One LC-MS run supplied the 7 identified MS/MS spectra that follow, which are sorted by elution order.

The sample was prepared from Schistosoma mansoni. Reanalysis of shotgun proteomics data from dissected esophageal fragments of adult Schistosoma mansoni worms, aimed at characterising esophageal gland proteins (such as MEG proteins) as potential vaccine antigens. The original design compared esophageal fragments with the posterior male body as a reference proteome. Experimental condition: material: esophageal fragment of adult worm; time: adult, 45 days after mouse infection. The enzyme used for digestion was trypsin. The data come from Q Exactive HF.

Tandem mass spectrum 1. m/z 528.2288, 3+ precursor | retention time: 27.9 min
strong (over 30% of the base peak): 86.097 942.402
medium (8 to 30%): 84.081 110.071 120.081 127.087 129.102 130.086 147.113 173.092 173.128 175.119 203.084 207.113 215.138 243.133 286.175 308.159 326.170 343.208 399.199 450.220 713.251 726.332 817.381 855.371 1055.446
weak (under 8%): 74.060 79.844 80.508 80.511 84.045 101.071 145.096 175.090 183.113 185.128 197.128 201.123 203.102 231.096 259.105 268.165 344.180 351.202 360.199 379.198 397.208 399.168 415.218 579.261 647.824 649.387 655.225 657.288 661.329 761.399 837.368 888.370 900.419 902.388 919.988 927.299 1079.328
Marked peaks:
175.119 → y1 +R
360.199 → y4 +GAG
657.288 → y6 +C[+57.0215]H
902.388 → y9 +GST
203.084 → b2 +AM
175.090 → a2
74.060 → immonium T
84.045 → immonium E-18
110.071 → immonium H
120.081 → immonium F
Matches:
#1 AMTETFGSTC[+57.0215]HGAGR (good, 90%)
PTMs: carbamidomethylation on C10; Formula: C63H99N21O23S2; Theoretical neutral mass: 1581.6664 Da; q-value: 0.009; Precursor neutral mass: 1581.665 Da
Likely co-fragmented peptide: ISEFESTDK/2 at m/z 528.25, with y1 147.113, b2 201.123, y4 450.220, y5 579.261, y6 726.332, y7 855.371, y8 942.402

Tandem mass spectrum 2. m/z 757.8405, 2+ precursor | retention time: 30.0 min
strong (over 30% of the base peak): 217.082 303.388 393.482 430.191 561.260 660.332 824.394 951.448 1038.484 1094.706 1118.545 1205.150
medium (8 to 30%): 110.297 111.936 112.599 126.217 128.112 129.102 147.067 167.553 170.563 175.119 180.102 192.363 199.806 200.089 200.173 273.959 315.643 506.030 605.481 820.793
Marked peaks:
561.260 → y5
660.332 → y6 +V
951.448 → y8 +QY
1038.484 → y9 +S
217.082 → b2 +SE
129.102 → y1-18
430.191 → y4-17
Matches:
#1 SEIM[+15.9949]SQYVNQGDK (good, 90%)
PTMs: oxidation on M4; Formula: C62H99N17O25S; Theoretical neutral mass: 1513.6719 Da; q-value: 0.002; Precursor neutral mass: 1513.666 Da

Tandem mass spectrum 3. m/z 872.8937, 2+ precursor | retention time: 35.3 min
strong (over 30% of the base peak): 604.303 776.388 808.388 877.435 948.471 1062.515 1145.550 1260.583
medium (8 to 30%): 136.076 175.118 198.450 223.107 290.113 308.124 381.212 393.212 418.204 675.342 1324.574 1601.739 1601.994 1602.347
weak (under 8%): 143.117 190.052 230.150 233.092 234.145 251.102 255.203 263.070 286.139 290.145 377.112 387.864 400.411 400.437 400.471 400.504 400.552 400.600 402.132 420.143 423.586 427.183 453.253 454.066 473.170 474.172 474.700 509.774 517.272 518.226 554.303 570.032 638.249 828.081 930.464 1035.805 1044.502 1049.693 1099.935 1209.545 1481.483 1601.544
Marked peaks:
175.118 → y1 +R
290.145 → y2 +D
418.204 → y3 +Q
517.272 → y4 +V
604.303 → y5 +S
675.342 → y6 +A
776.388 → y7 +T
877.435 → y8 +T
948.471 → y9 +A
1062.515 → y10 +N
1209.545 → y11 +M[+15.9949]
1324.574 → y12 +D
251.102 → b2 +YS
308.124 → b3 +G
930.464 → y9-18
1044.502 → y10-18
1145.550 → y11-64
1260.583 → y12-64
233.092 → b2-18
290.113 → b3-18
518.226 → b5-18
223.107 → a2
263.070 → internal DM[+15.9949]
286.139 → internal GID
377.112 → internal DM[+15.9949]N
136.076 → immonium Y
Matches:
#1 YSGIDM[+15.9949]NATTASVQDR (firm, 99%)
PTMs: oxidation on M6; Formula: C70H113N21O29S; Theoretical neutral mass: 1743.7734 Da; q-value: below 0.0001; Precursor neutral mass: 1743.773 Da

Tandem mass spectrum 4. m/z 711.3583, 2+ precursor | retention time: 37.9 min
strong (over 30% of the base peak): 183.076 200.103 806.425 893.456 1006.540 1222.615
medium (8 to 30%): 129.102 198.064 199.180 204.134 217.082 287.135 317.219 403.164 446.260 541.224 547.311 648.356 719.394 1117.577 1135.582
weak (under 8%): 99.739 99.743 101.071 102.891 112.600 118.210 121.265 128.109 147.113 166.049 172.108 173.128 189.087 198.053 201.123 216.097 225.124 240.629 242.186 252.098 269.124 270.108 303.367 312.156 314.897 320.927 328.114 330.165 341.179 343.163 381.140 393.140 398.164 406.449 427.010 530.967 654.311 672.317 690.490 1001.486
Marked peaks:
147.113 → y1 +K
204.134 → y2 +G
317.219 → y3 +L
446.260 → y4 +E
547.311 → y5 +T
648.356 → y6 +T
719.394 → y7 +A
806.425 → y8 +S
893.456 → y9 +S
1006.540 → y10 +L
1135.582 → y11 +E
1222.615 → y12 +S
200.103 → b2 +AQ
287.135 → b3 +S
129.102 → y1-18
1117.577 → y11-18
183.076 → b2-17
269.124 → b3-18
270.108 → b3-17
398.164 → b4-18
172.108 → a2
173.128 → internal LS-28
189.087 → internal SE-28
201.123 → internal LS
216.097 → internal QS
217.082 → internal SE
312.156 → internal SEL-18
330.165 → internal SEL
101.071 → immonium Q
Matches:
#1 AQSELSSATTELGK (firm, 99%)
PTMs: none; Formula: C58H100N16O25; Theoretical neutral mass: 1420.7046 Da; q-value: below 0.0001; Precursor neutral mass: 1420.702 Da

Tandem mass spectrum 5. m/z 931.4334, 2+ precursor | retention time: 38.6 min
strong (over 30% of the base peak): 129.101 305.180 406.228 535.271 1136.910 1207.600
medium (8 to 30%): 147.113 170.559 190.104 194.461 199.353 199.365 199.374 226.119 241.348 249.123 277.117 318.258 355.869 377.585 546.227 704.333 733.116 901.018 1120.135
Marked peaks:
147.113 → y1 +K
305.180 → y3 +SA
406.228 → y4 +T
535.271 → y5 +E
277.117 → b2 +EF
129.101 → y1-18
249.123 → a2
Matches:
#1 EFADKNQM[+15.9949]SFIETSAK (good, 90%)
PTMs: oxidation on M8; Formula: C80H124N20O29S; Theoretical neutral mass: 1860.8564 Da; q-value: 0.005; Precursor neutral mass: 1860.852 Da

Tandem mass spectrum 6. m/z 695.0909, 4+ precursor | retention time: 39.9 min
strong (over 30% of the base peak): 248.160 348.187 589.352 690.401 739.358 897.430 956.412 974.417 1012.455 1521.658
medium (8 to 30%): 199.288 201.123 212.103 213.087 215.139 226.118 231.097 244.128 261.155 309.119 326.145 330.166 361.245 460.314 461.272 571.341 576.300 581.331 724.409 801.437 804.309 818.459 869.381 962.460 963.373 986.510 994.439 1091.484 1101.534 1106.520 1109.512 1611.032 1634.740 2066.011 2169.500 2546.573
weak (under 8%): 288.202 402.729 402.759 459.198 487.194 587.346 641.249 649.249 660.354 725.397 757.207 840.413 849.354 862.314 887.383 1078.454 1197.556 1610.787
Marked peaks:
248.160 → y2 +TK
361.245 → y3 +L
460.314 → y4 +V
589.352 → y5 +E
690.401 → y6 +T
818.459 → y7 +Q
215.139 → b2 +IT
660.354 → b6
1106.520 → b10
1521.658 → b13 +HYD
1634.740 → b14 +I
571.341 → y5-18
801.437 → y7-17
326.145 → internal PNN
330.166 → internal TEV
Matches:
#1 ITTDKTTTEDHYDIPNNQTEVLTK (good, 90%)
PTMs: none; Formula: C118H189N31O46; Theoretical neutral mass: 2776.3403 Da; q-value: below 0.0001; Precursor neutral mass: 2776.334 Da
Likely co-fragmented peptide: GLYGEHTESPDGTYDISNK/3 at m/z 694.98, with y2 261.155, y3 348.187, y4 461.272, y5 576.300, y6 739.358, y7 840.413, b8 887.383, y8 897.430, b9 974.417, y9 1012.455, y10 1109.512

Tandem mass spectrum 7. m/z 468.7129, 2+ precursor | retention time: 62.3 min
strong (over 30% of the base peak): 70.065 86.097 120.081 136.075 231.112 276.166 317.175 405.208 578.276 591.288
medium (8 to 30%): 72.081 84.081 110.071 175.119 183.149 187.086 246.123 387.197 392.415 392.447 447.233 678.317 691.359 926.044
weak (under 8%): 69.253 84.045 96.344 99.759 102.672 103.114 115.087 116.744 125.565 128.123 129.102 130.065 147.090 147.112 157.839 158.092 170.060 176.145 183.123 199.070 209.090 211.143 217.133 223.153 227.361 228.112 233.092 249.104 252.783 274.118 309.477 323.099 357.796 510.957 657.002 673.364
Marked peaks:
175.119 → y1 +R
276.166 → y2 +T
405.208 → y3 +E
591.288 → y4 +W
678.317 → y5 +S
158.092 → y1-17
387.197 → y3-18
84.045 → a1
231.112 → a2
120.081 → immonium F
Matches:
#1 [-17.0265]-QFSWETR (firm, 99%)
PTMs: cyclisation to pyroglutamate on the N-terminus; Formula: C43H57N11O13; Theoretical neutral mass: 935.4137 Da; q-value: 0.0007; Precursor neutral mass: 935.411 Da